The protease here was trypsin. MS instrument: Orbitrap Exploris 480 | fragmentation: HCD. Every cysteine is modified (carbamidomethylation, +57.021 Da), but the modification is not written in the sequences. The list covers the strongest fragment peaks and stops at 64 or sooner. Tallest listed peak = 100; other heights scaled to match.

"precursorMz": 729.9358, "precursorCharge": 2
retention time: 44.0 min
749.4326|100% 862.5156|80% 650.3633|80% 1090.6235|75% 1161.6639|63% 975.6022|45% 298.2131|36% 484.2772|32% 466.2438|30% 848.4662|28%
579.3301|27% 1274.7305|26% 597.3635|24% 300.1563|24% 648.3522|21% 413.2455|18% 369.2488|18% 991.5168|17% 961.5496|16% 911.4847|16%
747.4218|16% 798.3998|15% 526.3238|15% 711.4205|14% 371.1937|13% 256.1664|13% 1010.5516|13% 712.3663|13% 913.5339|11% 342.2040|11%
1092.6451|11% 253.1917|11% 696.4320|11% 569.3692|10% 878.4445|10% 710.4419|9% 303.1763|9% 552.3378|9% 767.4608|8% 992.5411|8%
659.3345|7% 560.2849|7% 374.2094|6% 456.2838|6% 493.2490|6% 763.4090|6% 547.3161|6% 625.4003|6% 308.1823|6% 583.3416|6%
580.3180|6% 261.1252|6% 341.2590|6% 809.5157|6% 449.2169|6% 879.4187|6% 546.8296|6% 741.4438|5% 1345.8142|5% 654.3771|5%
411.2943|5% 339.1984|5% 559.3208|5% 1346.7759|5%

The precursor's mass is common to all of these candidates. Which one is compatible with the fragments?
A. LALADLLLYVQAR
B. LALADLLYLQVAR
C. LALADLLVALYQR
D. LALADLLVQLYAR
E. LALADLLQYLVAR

Option C, LALADLLVALYQR. Matched b and y ions by option: 12 for A, 11 for B, 16 for C, 13 for D and 11 for E.

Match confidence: confident
Annotated peaks:
* 303.1763 = y2+ +QR
* 466.2438 = y3+ +Y
* 579.3301 = y4+ +L
* 650.3633 = y5+ +A
* 749.4326 = y6+ +V
* 862.5156 = y7+ +L
* 975.6022 = y8+ +L
* 1090.6235 = y9+ +D
* 1161.6639 = y10+ +A
* 1274.7305 = y11+ +L
* 298.2131 = b3+ +LAL
* 369.2488 = b4+ +A
* 484.2772 = b5+ +D
* 597.3635 = b6+ +L
* 710.4419 = b7+ +L
* 809.5157 = b8+ +V
* 449.2169 = y3-NH3+
* 456.2838 = a5+
* 569.3692 = a6+
* 256.1664 = int(ALA)
* 300.1563 = int(LAD)
* 342.2040 = int(DLL)
* 371.1937 = int(ALAD)